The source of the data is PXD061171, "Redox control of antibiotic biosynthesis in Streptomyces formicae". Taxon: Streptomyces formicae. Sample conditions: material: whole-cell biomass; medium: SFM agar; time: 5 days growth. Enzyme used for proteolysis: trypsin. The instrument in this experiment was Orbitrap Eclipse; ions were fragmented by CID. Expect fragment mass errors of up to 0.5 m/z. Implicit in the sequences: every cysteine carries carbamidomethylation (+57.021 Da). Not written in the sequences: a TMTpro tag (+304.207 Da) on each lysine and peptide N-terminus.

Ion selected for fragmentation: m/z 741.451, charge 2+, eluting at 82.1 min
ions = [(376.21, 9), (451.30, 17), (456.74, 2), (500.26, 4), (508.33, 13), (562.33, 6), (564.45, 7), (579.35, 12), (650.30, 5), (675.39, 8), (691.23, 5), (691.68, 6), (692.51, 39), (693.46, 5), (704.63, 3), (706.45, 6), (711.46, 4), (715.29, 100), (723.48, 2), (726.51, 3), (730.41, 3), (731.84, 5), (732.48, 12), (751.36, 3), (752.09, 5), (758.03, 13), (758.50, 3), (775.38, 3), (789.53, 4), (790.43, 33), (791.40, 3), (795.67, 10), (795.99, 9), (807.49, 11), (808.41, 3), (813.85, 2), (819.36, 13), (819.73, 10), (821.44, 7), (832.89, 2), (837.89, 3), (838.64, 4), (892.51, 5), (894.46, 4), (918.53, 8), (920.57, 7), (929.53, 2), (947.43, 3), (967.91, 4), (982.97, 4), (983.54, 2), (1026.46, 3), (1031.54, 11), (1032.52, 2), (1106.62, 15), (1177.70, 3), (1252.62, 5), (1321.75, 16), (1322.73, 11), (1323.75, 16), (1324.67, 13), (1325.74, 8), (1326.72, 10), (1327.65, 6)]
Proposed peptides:
1) AWLDGALK (confident)
Theoretical neutral mass: 1480.8899 Da; Matched intensity: 35%; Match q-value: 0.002; Measured neutral mass: 1480.887 Da; Residues whose order the peaks leave open: G5-A6
Assigned peaks: y4 at 692.51; b4 at 790.43; y1 at 451.30; y7 at 1106.62; precursor-H2O 2+ at 732.48; y5 at 807.49; b7 at 1031.54; b1 at 376.21; b3 at 675.39; b6 at 918.53; y2 at 564.45; y6 at 920.57; b2 at 562.33; y4 13C at 693.46; y5-H2O at 789.53; y5 13C at 808.41; b4 13C at 791.40; b7 13C at 1032.52